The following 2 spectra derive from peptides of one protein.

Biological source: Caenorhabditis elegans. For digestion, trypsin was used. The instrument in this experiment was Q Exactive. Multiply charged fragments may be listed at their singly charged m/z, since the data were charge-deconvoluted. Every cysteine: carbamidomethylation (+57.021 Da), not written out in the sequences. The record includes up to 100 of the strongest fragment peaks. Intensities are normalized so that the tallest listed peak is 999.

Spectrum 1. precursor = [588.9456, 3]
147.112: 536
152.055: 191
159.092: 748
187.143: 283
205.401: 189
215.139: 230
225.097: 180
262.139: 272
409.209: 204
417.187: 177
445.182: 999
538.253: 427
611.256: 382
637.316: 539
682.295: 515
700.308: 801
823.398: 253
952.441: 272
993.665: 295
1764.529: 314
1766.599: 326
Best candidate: SHGYPSAIEWVEFDK
Reliability: high, 99%
Ion assignments:
  147.11 y1
  262.14 y2
  409.21 y3
  538.25 y4
  637.32 y5
  823.40 y6
  952.44 y7
  225.10 b2
  445.18 b4
  700.31 b7
  611.26 b6-H2O
  682.30 b7-H2O
  417.19 a4
  159.09 imm. W

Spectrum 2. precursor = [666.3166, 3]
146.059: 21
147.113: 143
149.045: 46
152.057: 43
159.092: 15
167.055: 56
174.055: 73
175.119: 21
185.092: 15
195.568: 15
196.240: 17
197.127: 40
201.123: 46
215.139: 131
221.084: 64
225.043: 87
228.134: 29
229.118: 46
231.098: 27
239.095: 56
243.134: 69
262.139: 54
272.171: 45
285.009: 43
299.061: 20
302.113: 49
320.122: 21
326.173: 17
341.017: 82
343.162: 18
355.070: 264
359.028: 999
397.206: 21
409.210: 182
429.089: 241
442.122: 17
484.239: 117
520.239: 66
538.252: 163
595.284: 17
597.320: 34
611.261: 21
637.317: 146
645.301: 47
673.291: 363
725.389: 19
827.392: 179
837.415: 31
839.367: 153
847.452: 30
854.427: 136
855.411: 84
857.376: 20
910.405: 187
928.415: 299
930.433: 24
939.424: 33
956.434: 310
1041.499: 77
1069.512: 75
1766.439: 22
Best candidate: DLSHGYPSAIEW[+3.9949]VEFDK
Reliability: fairly high, 90%
Ion assignments:
  147.11 y1
  262.14 y2
  409.21 y3
  538.25 y4
  637.32 y5
  827.39 y6
  956.43 y7
  1069.51 y8
  229.12 b2
  673.29 b6
  857.38 b8
  928.42 b9
  1041.50 b10
  520.24 y4-H2O
  839.37 b8-H2O
  910.41 b9-H2O
  201.12 a2
  645.30 a6
  185.09 internal-PS
  215.14 internal-IE-CO
  243.13 internal-IE
  302.11 internal-EW[+3.9949]-H2O
  320.12 internal-EW[+3.9949]
  159.09 imm. W

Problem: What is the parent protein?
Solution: Thioredoxin domain-containing protein (txdc-12.2, Q9N5S7).

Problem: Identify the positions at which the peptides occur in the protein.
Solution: DLSHGYPSAIEWVEFDK (25-41), SHGYPSAIEWVEFDK (27-41).

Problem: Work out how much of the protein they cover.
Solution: 17 of the 257 residues, or 7%.